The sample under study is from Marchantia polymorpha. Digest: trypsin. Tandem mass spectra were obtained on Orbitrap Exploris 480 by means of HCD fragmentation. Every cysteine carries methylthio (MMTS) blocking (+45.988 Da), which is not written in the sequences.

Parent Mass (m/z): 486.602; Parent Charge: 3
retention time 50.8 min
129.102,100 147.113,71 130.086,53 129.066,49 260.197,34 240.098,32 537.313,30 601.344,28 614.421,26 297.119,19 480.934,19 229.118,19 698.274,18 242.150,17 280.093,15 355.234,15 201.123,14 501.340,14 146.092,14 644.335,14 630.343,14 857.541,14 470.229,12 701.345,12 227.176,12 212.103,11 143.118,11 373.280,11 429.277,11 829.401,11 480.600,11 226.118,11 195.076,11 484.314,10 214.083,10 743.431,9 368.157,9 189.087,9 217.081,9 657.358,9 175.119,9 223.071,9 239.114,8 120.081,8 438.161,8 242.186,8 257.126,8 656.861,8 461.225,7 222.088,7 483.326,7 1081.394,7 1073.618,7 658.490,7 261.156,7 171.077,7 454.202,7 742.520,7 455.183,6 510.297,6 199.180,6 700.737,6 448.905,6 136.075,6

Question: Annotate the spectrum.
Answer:
m/z 147.11: y1 +K
m/z 260.20: y2 +L
m/z 373.28: y3 +L
m/z 501.34: y4 +Q
m/z 614.42: y5 +L
m/z 742.52: y6 +K
m/z 857.54: y7 +D
m/z 429.28: y7++
m/z 1073.62: y9 +SE
m/z 537.31: y9++
m/z 601.34: y11++ +GA
m/z 257.13: b2 +QQ
m/z 129.10: y1-H2O
m/z 130.09: y1-NH3
m/z 242.19: y2-H2O
m/z 483.33: y4-H2O
m/z 484.31: y4-NH3
m/z 656.86: y12-NH3++
m/z 239.11: b2-H2O
m/z 240.10: b2-NH3
m/z 297.12: b3-NH3
m/z 368.16: b4-NH3
m/z 454.20: b5-H2O
m/z 455.18: b5-NH3
m/z 698.27: b7-H2O
m/z 470.23: b9-H2O++
m/z 480.60: precursor-H2O+++
m/z 480.93: precursor-NH3+++
m/z 129.07: int. GA
m/z 189.09: int. SE-CO
m/z 199.18: int. LL-CO
m/z 217.08: int. SE
m/z 227.18: int. LL
m/z 242.15: int. LQ
m/z 355.23: int. LQL
m/z 657.36: y12-NH3++ iso1

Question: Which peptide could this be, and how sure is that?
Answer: QQGASEDKLQLLK [almost certain]

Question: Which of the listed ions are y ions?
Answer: y1, y2, y3, y4, y5, y6, y7, y9 and y11.

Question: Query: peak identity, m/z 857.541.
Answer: That peak, m/z 857.541, is y7: the last 7 residues (DKLQLLK), charge 1+.

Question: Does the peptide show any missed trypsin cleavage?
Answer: 1, located after K8.